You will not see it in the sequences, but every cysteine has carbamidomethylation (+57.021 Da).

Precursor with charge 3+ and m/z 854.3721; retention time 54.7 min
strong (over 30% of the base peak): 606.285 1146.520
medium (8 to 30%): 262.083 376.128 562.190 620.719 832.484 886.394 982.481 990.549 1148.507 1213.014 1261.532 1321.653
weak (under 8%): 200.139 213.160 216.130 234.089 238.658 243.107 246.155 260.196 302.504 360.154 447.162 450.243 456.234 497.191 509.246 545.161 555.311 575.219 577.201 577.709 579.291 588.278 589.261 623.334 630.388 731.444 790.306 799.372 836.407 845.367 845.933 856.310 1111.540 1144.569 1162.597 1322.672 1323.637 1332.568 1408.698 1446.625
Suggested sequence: HGANGCCVHCSPLEPFDEAYLK 0.90
PTMs: only the fixed ones
Elemental formula: C109H161N31O35S3
Error: +0.4 ppm
Backbone bonds with an ion: 9 of 21
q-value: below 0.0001
Measured neutral mass: 2560.094 Da
Fragment matches:
260.196 y2
497.191 b9 2+
577.201 b10 2+
620.719 b11 2+
623.334 y5
790.306 b14 2+
856.310 b8
982.481 y8
1111.540 y9
1148.507 y19 2+
1321.653 y11
1408.698 y12

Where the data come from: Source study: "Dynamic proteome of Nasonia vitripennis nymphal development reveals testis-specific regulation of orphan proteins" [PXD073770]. This sample is of Nasonia vitripennis origin. Digestion: trypsin. What were the spectra measured on? Q Exactive HF.